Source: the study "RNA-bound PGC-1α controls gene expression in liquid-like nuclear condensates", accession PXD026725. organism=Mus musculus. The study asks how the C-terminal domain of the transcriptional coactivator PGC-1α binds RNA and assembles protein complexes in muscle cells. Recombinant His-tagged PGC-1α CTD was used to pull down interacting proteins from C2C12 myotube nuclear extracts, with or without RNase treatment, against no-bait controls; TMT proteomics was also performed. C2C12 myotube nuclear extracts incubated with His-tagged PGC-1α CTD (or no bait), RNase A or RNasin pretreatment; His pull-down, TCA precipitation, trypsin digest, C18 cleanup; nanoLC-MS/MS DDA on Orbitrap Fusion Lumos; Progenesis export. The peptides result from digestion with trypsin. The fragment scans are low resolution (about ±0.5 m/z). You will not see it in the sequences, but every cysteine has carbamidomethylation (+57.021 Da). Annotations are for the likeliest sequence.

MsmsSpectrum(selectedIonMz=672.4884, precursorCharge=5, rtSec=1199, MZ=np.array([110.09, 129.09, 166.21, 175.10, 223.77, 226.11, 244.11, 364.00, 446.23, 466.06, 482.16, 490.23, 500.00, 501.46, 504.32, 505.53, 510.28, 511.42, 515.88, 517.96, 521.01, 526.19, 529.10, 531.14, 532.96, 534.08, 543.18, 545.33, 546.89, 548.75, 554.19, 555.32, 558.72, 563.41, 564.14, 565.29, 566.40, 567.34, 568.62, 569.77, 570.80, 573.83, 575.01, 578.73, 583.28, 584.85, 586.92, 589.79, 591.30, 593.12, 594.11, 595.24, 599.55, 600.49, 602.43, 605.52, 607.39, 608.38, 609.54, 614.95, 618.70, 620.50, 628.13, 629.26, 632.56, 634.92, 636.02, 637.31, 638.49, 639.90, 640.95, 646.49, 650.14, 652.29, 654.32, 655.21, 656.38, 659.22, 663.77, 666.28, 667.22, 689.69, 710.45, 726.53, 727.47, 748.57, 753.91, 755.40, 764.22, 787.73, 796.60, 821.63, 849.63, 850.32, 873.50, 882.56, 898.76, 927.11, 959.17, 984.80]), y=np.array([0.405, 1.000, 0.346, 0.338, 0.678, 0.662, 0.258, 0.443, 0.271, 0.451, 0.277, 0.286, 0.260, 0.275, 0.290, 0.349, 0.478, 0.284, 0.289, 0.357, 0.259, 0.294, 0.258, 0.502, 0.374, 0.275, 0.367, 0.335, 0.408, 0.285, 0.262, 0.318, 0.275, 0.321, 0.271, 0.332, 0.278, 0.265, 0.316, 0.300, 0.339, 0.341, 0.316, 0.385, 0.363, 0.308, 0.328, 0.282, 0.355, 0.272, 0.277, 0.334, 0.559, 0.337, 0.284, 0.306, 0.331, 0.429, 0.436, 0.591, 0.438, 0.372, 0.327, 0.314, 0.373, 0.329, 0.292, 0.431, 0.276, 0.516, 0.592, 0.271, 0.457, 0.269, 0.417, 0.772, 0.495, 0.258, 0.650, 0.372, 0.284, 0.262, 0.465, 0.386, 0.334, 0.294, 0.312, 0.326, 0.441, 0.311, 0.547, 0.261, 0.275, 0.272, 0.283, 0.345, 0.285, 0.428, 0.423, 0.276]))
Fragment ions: y20(2+) at 959.17, imm H at 110.09, y1 at 175.10, y3 at 446.23, b2 at 244.11
Peptide call: NECNQCKAPKPDGPGGGPGGSHM(+15.99)GGNYGDDRR
Conf.: near certain
Runners-up: none found
Modified residues: oxidation on M23
Molecular formula: C132H204N48O50S3
Mass error: -0.1 ppm
Matched intensity: 5%
Bonds covered: 4 of 31
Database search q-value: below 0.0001
Order not fixed by the main ion series: N1-E2, C3-D12, G13-D29, D30-R31